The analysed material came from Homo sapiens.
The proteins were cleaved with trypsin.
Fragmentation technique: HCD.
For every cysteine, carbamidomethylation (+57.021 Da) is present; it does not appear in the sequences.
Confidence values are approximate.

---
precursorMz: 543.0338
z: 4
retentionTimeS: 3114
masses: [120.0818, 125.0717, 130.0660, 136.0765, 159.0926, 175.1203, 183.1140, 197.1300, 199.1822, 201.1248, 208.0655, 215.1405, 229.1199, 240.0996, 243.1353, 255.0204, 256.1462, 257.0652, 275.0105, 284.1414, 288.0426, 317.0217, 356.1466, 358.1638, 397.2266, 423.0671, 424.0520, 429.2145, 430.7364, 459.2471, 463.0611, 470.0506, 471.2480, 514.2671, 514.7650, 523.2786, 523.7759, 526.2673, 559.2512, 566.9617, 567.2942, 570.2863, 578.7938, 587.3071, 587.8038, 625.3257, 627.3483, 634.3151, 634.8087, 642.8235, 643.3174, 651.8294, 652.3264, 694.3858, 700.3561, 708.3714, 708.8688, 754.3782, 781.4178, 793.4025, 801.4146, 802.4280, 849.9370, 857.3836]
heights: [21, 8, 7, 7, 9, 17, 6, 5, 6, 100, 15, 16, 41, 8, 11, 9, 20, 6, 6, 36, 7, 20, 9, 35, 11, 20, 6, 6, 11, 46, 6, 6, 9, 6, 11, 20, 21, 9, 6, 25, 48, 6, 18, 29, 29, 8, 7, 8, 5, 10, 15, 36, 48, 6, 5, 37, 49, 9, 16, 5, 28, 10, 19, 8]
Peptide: DLELPWLEQQGPASHHRR (confidence 0.99)
Modified residues: none | Cleavages seen: 11 of 17 | From protein: Gastrin (GAST, P01350) | Protein positions: 41-58 | Measured neutral mass: 2168.106 Da
Peak labels:
Imm-W	159.0926
y1	175.1203
a2	201.1248
internal-LE-CO	215.1405
b2	229.1199
internal-LE	243.1353
internal-PW-CO	256.1462
internal-PW	284.1414
b3	358.1638
internal-LPW	397.2266
internal-WLE	429.2145
y7²⁺	430.7364
y8²⁺	459.2471
b4	471.2480
y9-H2O²⁺	514.2671
y9-NH3²⁺	514.7650
y9²⁺	523.2786
y9²⁺ iso1	523.7759
internal-ELPW	526.2673
y14³⁺	566.9617
y14³⁺ iso1	567.2942
y10-NH3²⁺	578.7938
y10²⁺	587.3071
y10²⁺ iso1	587.8038
y11-H2O²⁺	642.8235
y11-NH3²⁺	643.3174
y11²⁺	651.8294
y11²⁺ iso1	652.3264
y12²⁺	708.3714
y12²⁺ iso1	708.8688
b6	754.3782
y13²⁺	801.4146
y14²⁺	849.9370